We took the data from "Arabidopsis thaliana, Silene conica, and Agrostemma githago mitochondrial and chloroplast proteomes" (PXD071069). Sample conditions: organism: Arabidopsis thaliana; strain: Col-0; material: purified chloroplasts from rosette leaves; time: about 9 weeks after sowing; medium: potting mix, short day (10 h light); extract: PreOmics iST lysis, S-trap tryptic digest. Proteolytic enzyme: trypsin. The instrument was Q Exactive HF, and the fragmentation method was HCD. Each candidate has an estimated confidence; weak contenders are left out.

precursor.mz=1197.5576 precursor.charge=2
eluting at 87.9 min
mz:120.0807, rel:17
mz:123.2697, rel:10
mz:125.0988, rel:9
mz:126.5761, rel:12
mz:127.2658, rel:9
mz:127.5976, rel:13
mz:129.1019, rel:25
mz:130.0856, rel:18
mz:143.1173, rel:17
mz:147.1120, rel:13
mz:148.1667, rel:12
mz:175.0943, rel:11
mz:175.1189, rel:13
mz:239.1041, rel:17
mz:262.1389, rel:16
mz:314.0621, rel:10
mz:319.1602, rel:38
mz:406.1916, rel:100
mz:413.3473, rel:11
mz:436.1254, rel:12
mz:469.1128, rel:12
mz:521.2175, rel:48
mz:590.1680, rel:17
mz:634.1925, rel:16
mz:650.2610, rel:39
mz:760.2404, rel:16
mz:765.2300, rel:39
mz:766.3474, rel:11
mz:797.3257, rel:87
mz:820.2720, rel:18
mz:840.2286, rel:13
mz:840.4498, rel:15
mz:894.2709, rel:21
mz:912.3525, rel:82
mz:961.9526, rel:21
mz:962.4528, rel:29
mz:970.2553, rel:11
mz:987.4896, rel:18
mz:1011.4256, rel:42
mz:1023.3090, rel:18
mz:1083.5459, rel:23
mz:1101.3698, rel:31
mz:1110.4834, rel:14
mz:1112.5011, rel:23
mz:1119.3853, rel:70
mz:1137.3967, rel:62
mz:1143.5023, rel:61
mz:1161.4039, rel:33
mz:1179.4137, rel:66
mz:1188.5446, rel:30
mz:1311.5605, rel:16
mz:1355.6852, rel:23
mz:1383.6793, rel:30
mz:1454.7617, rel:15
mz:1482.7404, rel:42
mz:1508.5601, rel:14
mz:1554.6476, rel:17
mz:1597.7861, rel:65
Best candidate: AVGEDVIRNESNVVDFEDSGDK
Match confidence: high, 99%
PTMs: none; Molecular formula: C99H156N28O41; Monoisotopic mass: 2393.0983 Da; Precursor mass error: +1.0 ppm; Intensity explained: 57%; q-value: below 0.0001; Neutral mass: 2393.101 Da
Identified fragments: 147.1120 y1, 262.1389 y2, 319.1602 y3, 406.1916 y4, 521.2175 y5, 650.2610 y6, 797.3257 y7, 912.3525 y8, 1011.4256 y9, 1110.4834 y10, 1311.5605 y12, 1554.6476 y14, 961.9526 y17 2+, 1112.5011 y20 2+, 840.4498 b8, 1083.5459 b10, 1383.6793 b13, 1482.7404 b14, 1597.7861 b15, 129.1019 y1-H2O, 130.0856 y1-NH3, 143.1173 a2, 1355.6852 a13, 1454.7617 a14, 1188.5446 precursor-H2O 2+, 120.0807 immonium F, 962.4528 y17 2+ isotope